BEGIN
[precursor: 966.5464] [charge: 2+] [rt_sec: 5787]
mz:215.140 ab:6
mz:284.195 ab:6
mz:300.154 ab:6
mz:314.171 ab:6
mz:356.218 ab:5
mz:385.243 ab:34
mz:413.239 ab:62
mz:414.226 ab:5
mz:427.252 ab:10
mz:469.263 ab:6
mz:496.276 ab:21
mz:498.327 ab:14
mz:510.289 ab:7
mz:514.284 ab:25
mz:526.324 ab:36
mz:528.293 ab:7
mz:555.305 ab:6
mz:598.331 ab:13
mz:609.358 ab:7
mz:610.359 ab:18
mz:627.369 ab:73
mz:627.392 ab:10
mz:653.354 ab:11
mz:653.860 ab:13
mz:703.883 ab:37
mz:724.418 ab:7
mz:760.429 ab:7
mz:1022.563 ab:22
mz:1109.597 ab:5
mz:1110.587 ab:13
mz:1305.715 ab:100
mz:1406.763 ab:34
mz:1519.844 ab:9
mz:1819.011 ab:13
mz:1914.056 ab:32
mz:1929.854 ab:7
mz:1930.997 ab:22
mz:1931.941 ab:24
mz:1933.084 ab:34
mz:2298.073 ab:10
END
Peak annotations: y4 at 598.331, y8 at 1022.563, y9 +S at 1109.597, y9²⁺ at 555.305, y11 +PV at 1305.715, y11²⁺ at 653.354, y12 +T at 1406.763, y12²⁺ at 703.883, y13 +I at 1519.844, y13²⁺ at 760.429, y16 +EAV at 1819.011, b3 +LEA at 314.171, b4 +V at 413.239, b5 +I at 526.324, b6 +T at 627.369, b7 +P at 724.418, b6-H2O at 609.358, a2 at 215.140, a4 at 385.243, a5 at 498.327, int(AVI) at 284.195, int(EAV) at 300.154, y11²⁺+i at 653.860
Interpretation: LEAVITPVSPDVLYLFR (confidence 99%)
Modified residues: none
Chemical formula: C92H146N20O25
Calculated mass: 1931.0768 Da
Mass error: +0.7 ppm
Intensity explained: 67%
Observed mass: 1931.078 Da
Residues whose order the peaks leave open: E2-A3, P10-L13, Y14-R17

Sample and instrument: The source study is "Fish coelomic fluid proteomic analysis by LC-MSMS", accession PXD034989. Peptides were generated by digestion with trypsin. The measurements were made on timsTOF Pro.